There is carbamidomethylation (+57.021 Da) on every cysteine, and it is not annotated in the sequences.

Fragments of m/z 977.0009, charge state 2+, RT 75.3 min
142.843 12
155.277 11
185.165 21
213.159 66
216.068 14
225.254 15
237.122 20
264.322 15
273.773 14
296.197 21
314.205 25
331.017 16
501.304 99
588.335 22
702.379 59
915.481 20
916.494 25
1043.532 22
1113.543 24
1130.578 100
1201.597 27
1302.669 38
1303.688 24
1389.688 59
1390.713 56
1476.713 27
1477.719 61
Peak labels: {"501.304": "y5", "588.335": "y6 +S", "702.379": "y7 +N", "915.481": "y9 +NV", "1043.532": "y10 +Q", "1130.578": "y11 +S", "1201.597": "y12 +A", "1302.669": "y13 +T", "1389.688": "y14 +S", "1476.713": "y15 +S", "213.159": "b2 +VL", "314.205": "b3 +T", "1113.543": "y11-NH3", "296.197": "b3-H2O", "185.165": "a2"}
ID: VLTYSSTASQNVNSPSGLK
P(correct): 0.99
Mods: none
Formula: C83H137N23O31
Calculated monoisotopic mass: 1951.9851 Da
Mass error: +1.1 ppm
Explained intensity: 69%
Cleavages seen: 12 of 18
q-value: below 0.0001
Precursor neutral mass: 1951.987 Da

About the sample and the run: Conditions of this sample: organism: Bdellovibrio bacteriovorus; material: cells; extract: whole cell extract; method: Q Exactive, HCD, 120 min gradient. Proteins were proteolysed with trypsin. Frag. method: HCD.